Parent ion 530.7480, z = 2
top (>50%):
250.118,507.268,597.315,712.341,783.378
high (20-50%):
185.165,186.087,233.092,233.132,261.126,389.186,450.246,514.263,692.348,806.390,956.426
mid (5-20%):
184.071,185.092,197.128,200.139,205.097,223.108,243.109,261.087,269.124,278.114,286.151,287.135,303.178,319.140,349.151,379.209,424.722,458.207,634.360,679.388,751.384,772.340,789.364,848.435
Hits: {"NYADFAGFR": 0.99}
Mods: none | Molecular formula: C49H65N13O14 | Error: +3.8 ppm | Matched intensity: 43% | Bond coverage: 5 of 8 | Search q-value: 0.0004 | Order taken from the database: N1-Y2, G7-R9
What each peak is: int(GF) 205.097, a2 250.118, b2-NH3 261.087, b2 278.114, b3 349.151, y3 379.209, y4 450.246, y5 597.315, y6 712.341, y7 783.378

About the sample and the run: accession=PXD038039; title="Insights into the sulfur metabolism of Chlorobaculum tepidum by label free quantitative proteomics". Material from Chlorobaculum tepidum TLS was analysed. Recorded for this sample: material: whole cell lysate; time: 40 hours post incubation. Proteins were cut into peptides with trypsin. Fragmentation by HCD.